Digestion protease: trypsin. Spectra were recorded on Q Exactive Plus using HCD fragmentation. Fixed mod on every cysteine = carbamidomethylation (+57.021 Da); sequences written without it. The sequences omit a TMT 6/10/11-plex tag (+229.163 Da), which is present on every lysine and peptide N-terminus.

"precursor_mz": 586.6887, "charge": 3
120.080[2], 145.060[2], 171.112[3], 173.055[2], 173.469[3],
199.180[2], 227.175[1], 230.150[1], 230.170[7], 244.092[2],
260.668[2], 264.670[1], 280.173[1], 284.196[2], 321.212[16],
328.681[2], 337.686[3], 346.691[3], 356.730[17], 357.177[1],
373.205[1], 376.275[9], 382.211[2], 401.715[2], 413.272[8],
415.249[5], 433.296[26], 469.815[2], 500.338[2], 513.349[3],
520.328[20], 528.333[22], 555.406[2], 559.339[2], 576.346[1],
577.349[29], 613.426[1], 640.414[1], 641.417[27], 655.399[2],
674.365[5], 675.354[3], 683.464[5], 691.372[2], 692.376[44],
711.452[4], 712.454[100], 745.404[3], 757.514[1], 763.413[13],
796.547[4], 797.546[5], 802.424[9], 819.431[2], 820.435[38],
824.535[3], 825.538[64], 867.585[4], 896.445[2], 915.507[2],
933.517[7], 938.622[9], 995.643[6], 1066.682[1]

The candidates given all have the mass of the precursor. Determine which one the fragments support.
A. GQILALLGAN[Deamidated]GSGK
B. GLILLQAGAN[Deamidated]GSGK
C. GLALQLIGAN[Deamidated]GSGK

Answer: A
A count of matched b and y ions gives 19 for A, 14 for B and 16 for C.

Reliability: very strong
Peak labels: [(145.060, "int GS"), (171.112, "int LG"), (173.055, "int N[Deamidated]G"), (199.180, "int IL-28"), (227.175, "int IL"), (230.170, "whole tag"), (244.092, "int GAN[Deamidated]"), (260.668, "y_3^2"), (280.173, "y_4-18^2"), (284.196, "int LLG"), (337.686, "y_5-18^2"), (346.691, "y_5^2"), (357.177, "int LGAN[Deamidated]"), (373.205, "y_6-18^2"), (376.275, "y_1"), (382.211, "y_6^2"), (401.715, "y_7-18^2"), (415.249, "b_2"), (433.296, "y_2"), (500.338, "a_3"), (520.328, "y_3"), (528.333, "b_3"), (559.339, "y_4-18"), (577.349, "y_4"), (613.426, "a_4"), (641.417, "b_4"), (674.365, "y_5-18"), (675.354, "y_5-17"), (692.376, "y_5"), (712.454, "b_5"), (745.404, "y_6-18"), (763.413, "y_6"), (797.546, "a_6"), (802.424, "y_7-18"), (820.435, "y_7"), (825.538, "b_6"), (915.507, "y_8-18"), (933.517, "y_8"), (938.622, "b_7"), (995.643, "b_8"), (1066.682, "b_9")]